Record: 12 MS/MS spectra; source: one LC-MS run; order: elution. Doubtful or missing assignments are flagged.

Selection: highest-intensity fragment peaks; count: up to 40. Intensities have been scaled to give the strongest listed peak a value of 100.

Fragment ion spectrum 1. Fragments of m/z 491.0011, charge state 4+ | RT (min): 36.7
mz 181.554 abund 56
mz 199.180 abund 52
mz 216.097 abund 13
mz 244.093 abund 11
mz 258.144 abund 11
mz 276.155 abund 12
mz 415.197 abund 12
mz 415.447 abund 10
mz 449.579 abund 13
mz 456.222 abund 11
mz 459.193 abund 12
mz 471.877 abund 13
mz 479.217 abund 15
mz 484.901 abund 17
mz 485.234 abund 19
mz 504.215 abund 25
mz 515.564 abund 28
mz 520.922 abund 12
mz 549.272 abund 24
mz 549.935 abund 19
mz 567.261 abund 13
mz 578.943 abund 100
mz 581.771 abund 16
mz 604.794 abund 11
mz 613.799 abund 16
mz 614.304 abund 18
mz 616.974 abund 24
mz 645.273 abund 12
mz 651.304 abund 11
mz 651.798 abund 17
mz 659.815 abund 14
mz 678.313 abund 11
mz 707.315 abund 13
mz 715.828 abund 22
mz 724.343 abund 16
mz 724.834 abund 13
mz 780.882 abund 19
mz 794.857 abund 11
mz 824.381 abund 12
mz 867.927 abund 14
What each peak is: no assignments
Candidate sequences: no peptide assigned

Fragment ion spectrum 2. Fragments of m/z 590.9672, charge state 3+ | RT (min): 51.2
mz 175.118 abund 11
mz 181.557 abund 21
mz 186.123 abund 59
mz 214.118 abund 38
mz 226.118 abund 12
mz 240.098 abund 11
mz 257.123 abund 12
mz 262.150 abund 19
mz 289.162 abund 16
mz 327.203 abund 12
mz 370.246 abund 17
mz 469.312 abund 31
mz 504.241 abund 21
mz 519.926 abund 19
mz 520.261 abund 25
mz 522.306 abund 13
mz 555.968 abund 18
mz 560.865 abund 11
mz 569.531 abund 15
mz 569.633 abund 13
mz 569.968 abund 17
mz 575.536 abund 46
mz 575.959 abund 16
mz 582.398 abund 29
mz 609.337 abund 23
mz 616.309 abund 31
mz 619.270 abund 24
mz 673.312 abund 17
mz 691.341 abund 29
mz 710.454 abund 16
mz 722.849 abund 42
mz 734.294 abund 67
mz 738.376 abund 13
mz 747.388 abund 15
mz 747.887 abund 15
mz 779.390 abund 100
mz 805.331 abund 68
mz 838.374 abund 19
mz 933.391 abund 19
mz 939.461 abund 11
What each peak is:
175.118  y1+
504.241  y4+
619.270  y5+
734.294  y6+
805.331  y7+
933.391  y8+
370.246  b3+
469.312  b4+
582.398  b5+
710.454  b6+
Candidate sequences:
- KIQVLQQQADDAEER	90%
PTMs: none
Error: -6.2 ppm
Stretches of unproven order: K1-Q3, A12-E14

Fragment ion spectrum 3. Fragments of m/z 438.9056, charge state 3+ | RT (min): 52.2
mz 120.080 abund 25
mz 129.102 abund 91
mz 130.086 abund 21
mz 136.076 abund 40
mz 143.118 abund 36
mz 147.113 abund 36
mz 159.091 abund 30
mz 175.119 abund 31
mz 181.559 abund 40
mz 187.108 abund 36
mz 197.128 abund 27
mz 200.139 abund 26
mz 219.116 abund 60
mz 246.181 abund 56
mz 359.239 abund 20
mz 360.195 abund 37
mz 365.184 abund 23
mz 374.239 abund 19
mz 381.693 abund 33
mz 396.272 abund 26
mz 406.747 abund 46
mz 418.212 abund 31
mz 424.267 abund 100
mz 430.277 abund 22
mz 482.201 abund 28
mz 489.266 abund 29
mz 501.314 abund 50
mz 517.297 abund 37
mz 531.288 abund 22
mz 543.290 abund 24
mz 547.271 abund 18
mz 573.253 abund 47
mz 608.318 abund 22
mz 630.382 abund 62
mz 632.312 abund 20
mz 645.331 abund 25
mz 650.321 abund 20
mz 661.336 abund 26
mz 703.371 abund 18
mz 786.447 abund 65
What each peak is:
175.119  y1+
359.239  y3+
430.277  y4+
501.314  y5+
573.253  b4+
Candidate sequences:
- KE(cam)EELQAALAR	10%
- KEEE(cam)LQAALAR	10%
- KEE(cam)ELQAALAR	10%
- anything else	70%
The peaks do not settle the modification site.

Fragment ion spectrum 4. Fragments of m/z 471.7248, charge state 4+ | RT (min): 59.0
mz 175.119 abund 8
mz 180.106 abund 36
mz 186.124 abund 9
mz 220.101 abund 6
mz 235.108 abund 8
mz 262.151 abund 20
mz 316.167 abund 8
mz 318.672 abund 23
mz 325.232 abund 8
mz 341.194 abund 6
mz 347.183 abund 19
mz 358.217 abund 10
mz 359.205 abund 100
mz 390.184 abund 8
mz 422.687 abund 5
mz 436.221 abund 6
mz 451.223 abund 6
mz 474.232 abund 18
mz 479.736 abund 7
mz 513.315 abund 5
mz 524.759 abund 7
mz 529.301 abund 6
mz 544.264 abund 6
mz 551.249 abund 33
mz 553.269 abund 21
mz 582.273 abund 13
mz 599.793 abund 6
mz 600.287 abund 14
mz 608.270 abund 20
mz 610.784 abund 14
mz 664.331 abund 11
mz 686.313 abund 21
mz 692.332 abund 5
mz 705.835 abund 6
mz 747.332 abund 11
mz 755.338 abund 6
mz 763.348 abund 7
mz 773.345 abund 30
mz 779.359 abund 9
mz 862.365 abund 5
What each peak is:
175.119  y1+
262.151  y2+
359.205  y3+
180.106  y3++
474.232  y4+
686.313  y6+
773.345  y7+
479.736  y8++
553.269  y9++
610.784  y10++
436.221  b4+
551.249  b5+
664.331  b6+
779.359  b7+
390.184  b7++
599.793  b10++
705.835  b12++
763.348  b13++
341.194  y3-H2O+
755.338  y7-H2O+
544.264  y9-H2O++
186.124  int GK
Candidate sequences:
- SGKYDLDFK(cam)SPDDPSR	75%
- anything else	25%

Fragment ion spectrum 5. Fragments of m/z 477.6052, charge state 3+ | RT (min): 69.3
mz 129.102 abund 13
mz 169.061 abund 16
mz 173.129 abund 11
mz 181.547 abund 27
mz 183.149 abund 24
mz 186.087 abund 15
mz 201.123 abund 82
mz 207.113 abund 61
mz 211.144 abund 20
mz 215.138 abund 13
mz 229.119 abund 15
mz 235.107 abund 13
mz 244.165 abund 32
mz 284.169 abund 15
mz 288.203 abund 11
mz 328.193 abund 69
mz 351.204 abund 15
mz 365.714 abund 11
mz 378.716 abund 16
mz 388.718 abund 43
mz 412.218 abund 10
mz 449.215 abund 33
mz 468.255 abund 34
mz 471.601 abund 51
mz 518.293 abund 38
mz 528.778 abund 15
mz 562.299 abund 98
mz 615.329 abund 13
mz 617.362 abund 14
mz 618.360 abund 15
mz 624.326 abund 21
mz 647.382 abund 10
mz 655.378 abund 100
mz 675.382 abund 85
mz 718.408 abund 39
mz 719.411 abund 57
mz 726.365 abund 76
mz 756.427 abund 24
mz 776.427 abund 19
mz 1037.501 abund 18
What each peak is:
244.165  y2+
655.378  y6+
328.193  y6++
756.427  y7+
378.716  y7++
449.215  b3+
562.299  b4+
675.382  b5+
776.427  b6+
388.718  b6++
129.102  y1-H2O+
528.778  b9-H2O++
471.601  prec-H2O+++
173.129  int SI-CO
183.149  int IP-CO
201.123  int SI
211.144  int IP
215.138  int LT
412.218  int PNSI
Candidate sequences:
- RYEILTPNSIPK	85%
- anything else	15%
PTMs: none
Error: +0.6 ppm
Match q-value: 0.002
From protein: Myosin-9 (Myh9, Q8VDD5)
Taxon: Mus musculus
Stretches of unproven order: R1-E3, P7-I10, P11-K12

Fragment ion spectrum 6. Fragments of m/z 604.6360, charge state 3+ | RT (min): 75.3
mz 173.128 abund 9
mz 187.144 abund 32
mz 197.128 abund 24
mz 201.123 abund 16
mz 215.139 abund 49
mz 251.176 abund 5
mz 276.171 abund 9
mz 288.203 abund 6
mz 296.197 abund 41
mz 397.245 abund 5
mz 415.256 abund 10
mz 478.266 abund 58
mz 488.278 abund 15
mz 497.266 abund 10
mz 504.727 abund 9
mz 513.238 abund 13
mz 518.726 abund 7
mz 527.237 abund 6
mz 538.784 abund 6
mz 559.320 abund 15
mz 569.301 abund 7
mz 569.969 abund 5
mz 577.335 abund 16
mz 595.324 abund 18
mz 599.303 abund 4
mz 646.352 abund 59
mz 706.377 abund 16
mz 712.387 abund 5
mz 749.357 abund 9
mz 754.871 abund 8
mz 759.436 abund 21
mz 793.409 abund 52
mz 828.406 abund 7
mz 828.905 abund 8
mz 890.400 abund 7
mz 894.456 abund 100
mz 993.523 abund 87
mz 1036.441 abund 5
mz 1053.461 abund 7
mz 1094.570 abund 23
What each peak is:
288.203  y2+
488.278  y4+
559.320  y5+
646.352  y6+
759.436  y7+
754.871  y14++
828.406  y15++
890.400  b8+
1053.461  b9+
527.237  b9++
1036.441  b9-NH3+
518.726  b9-NH3++
276.171  a2+
828.905  y15++ isotope
Candidate sequences:
- (cam)-VFDKDGNGYISAAELR	80%
- anything else	20%

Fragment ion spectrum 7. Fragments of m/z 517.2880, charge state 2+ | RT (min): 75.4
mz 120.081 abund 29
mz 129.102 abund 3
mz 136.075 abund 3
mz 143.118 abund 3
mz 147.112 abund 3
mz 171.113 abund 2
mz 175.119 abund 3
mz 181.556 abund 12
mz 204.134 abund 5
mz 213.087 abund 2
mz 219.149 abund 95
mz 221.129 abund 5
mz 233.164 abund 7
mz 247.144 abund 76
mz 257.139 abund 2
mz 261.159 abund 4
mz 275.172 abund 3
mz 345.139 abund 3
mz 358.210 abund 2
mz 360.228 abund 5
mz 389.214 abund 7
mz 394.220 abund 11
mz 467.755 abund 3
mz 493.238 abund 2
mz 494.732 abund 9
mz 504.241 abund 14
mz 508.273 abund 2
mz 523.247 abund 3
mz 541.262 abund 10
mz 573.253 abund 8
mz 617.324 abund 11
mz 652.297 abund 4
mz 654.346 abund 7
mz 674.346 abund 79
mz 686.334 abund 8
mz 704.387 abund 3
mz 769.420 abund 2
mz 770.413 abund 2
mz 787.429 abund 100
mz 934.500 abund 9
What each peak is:
147.112  y1+
204.134  y2+
275.172  y3+
389.214  y4+
504.241  y5+
617.324  y6+
674.346  y7+
787.429  y8+
394.220  y8++
934.500  y9+
467.755  y9++
247.144  b2+
360.228  b3+
129.102  y1-H2O+
769.420  y8-H2O+
219.149  a2+
143.118  int LG-CO
171.113  int LG
233.164  int FL-CO
261.159  int FL
120.081  F immonium
Candidate sequences:
- VFLGLDNAGK	99%
PTMs: none
Error: +1.0 ppm
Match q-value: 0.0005
Stretches of unproven order: none

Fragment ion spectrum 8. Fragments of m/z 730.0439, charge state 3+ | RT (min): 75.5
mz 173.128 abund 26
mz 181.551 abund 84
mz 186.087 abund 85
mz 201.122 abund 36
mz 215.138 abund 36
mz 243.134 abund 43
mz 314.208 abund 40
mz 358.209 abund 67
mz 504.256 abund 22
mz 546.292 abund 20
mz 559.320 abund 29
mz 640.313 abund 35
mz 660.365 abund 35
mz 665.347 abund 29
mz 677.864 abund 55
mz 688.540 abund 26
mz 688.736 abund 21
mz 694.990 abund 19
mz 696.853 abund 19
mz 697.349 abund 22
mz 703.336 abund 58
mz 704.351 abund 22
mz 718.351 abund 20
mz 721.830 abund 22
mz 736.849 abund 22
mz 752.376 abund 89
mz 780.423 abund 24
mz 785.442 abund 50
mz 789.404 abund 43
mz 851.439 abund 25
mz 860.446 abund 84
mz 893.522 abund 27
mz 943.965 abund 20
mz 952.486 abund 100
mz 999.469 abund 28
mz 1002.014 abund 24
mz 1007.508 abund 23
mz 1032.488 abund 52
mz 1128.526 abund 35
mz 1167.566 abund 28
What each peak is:
559.320  y5+
660.365  y6+
789.404  y7+
860.446  y8+
1007.508  y9+
504.256  y9++
1167.566  y10+
952.486  y16++
1002.014  y17++
186.087  b2+
780.423  b7+
893.522  b8+
943.965  y16-NH3++
Candidate sequences:
- ANVPNK(cam)VIQC(cam)FAETGQVQK	70%
- anything else	30%

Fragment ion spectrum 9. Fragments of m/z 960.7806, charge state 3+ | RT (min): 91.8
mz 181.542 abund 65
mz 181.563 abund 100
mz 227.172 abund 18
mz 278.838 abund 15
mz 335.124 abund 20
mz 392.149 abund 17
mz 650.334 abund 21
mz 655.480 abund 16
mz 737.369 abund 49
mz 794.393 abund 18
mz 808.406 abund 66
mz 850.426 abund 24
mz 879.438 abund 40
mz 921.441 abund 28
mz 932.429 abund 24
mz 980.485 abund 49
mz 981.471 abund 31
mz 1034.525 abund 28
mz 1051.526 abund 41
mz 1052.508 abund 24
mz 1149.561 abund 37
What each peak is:
650.334  y6+
737.369  y7+
808.406  y8+
879.438  y9+
980.485  y10+
1051.526  y11+
850.426  b6+
921.441  b7+
1034.525  b8+
1149.561  b9+
Candidate sequences:
- EK(cam)LC(cam)YVALDFEQEM(ox)ATAASSSSLEK	25%
- E(cam)KLC(cam)YVALDFEQEM(ox)ATAASSSSLEK	10%
- anything else	65%
The peaks do not settle the modification site.

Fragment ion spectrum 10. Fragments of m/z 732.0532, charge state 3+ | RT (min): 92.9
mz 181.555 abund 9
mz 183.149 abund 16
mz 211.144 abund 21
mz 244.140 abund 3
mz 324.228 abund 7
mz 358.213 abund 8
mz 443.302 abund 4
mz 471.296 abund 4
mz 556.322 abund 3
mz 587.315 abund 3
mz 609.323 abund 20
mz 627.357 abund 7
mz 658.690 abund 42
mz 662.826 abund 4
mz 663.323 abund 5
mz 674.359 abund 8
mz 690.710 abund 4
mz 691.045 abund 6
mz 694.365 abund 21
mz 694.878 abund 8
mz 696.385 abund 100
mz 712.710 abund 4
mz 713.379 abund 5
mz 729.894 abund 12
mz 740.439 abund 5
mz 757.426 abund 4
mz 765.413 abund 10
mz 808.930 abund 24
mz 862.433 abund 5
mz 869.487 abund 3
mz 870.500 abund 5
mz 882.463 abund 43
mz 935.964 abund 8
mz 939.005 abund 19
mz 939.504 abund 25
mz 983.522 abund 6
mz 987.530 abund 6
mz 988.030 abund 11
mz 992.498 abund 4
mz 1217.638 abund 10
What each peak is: no assignments
Candidate sequences: no reliable match

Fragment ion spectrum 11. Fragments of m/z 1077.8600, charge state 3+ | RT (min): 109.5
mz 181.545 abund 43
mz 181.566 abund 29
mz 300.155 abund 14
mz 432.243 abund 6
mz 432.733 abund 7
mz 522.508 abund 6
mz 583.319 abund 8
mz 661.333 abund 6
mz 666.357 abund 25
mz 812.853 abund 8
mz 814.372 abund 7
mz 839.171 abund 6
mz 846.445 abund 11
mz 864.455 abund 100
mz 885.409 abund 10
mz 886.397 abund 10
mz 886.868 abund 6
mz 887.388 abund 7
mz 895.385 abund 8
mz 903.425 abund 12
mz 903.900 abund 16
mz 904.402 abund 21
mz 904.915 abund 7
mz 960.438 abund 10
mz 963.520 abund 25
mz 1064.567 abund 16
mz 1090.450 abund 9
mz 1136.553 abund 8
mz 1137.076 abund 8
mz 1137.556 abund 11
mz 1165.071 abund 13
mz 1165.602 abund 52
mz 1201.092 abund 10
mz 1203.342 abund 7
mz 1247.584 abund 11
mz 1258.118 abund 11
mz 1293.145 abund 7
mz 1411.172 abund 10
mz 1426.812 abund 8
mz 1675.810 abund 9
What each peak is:
432.243  y4+
666.357  y6+
864.455  y8+
432.733  y8++
963.520  y9+
1064.567  y10+
1165.602  y11+
583.319  y11++
1136.553  y21++
1165.071  y22++
1293.145  y25++
300.155  b3+
903.425  b9+
960.438  b10+
846.445  y8-H2O+
814.372  b8-H2O+
885.409  b9-H2O+
886.397  b9-NH3+
661.333  int PTPHLD
Candidate sequences:
- EGLLSM(ox)ANAGPNTN(deam)GSQFFITTVPTPHLDGK	70%
- EGLLSM(ox)ANAGPN(deam)TNGSQFFITTVPTPHLDGK	15%
- anything else	15%
The peaks do not settle the modification site.
From protein: Peptidyl-prolyl cis-trans isomerase D (Ppid, Q9CR16)
Taxon: Mus musculus

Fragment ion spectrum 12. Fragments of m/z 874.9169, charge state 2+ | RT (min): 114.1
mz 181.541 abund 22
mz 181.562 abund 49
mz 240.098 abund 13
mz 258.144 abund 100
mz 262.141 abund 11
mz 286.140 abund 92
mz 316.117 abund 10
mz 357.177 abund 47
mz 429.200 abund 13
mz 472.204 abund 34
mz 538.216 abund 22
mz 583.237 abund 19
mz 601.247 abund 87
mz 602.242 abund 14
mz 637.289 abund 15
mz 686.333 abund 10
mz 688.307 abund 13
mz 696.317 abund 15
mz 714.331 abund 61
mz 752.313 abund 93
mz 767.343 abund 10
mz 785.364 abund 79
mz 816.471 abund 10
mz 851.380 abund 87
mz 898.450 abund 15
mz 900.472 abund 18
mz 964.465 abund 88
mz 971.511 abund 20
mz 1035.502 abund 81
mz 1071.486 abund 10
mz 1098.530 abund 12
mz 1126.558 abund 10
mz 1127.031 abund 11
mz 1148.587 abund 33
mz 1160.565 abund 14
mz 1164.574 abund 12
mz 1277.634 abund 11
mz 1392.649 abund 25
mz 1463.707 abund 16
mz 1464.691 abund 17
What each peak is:
262.141  y2+
538.216  y4+
637.289  y5+
752.313  y6+
851.380  y7+
964.465  y8+
1035.502  y9+
1148.587  y10+
1277.634  y11+
1392.649  y12+
286.140  b2+
357.177  b3+
472.204  b4+
601.247  b5+
714.331  b6+
785.364  b7+
898.450  b8+
900.472  y8-CH4SO+
583.237  b5-H2O+
696.317  b6-H2O+
258.144  a2+
686.333  a6+
429.200  int LADE
Candidate sequences:
- (cam)-DLADELALVDVM(ox)EDK	60%
- D(cam)LADELALVDVM(ox)EDK	10%
- anything else	30%
The peaks do not settle the modification site.

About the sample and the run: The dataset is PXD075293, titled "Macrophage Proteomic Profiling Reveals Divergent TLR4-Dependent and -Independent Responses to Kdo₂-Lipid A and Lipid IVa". The origin of the sample is Mus musculus. Sample conditions: strain: immortalized bone-marrow-derived macrophages (iBMDM); material: cells; genotype: wild type; treatment: Pam3CSK4 priming then transfected Kdo2-lipid A (double stimulation); time: 6 h priming then 24 h transfection. Digestion: trypsin. Instrument: LTQ Orbitrap Elite; fragmentation: HCD.